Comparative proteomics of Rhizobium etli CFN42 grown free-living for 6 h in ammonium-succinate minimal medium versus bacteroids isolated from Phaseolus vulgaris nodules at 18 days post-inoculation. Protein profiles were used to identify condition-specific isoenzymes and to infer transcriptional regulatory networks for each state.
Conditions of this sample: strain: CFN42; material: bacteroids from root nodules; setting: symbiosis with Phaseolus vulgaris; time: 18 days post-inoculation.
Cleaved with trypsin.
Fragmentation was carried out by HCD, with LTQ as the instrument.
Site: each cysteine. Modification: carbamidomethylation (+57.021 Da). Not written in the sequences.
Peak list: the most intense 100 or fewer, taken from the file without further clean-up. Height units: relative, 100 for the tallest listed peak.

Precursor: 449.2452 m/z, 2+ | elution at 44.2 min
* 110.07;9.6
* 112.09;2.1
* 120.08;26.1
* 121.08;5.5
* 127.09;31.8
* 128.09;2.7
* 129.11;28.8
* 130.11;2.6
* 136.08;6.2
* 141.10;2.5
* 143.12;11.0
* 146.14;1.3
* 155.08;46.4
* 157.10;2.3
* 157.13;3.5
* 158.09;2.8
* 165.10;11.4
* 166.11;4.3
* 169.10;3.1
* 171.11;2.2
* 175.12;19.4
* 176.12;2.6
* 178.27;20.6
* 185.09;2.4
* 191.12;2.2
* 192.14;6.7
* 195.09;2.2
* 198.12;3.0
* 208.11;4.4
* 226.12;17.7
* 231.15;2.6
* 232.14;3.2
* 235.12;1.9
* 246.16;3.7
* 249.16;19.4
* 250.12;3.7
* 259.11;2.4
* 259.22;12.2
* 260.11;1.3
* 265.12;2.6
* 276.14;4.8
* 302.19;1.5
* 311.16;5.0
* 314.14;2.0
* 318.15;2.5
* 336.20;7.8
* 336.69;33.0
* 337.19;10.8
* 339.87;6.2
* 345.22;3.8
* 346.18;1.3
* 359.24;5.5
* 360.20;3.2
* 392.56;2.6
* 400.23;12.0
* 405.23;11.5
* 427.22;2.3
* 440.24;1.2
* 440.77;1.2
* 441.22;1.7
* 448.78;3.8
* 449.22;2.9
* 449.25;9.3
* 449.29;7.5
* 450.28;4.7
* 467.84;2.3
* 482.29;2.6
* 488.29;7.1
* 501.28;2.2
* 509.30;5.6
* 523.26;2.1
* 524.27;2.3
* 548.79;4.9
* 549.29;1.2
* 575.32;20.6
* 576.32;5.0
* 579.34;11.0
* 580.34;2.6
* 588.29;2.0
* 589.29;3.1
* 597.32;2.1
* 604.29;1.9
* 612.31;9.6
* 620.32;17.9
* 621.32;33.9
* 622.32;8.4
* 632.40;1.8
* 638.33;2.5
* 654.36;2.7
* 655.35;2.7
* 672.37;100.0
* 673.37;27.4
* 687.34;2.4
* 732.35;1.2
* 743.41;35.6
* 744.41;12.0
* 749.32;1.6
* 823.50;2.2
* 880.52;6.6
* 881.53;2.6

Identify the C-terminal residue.
R (arginine).

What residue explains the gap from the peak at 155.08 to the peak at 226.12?
The residue matching the gap of 71.04 is alanine (A), residue mass 71.04.

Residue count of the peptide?
Residue count: 9.

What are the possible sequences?
GPAPSELAR
Confidence: 99%

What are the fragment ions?
- 175.12: y1
- 246.16: y2
- 359.24: y3
- 488.29: y4
- 575.32: y5
- 672.37: y6
- 336.69: y6(2+)
- 743.41: y7
- 155.08: b2
- 226.12: b3
- 158.09: y1-NH3
- 654.36: y6-H2O
- 655.35: y6-NH3
- 208.11: b3-H2O
- 127.09: a2
- 198.12: a3
- 440.24: precursor-H2O(2+)
- 141.10: int. PA-CO
- 157.10: int. PS-CO
- 169.10: int. PA
- 185.09: int. PS
- 314.14: int. PSE
- 427.22: int. PSEL
- 112.09: immonium R-NH3
- 128.09: a2 iso1
- 176.12: y1 iso1
- 337.19: y6(2+) iso1
- 576.32: y5 iso1
- 673.37: y6 iso1
- 744.41: y7 iso1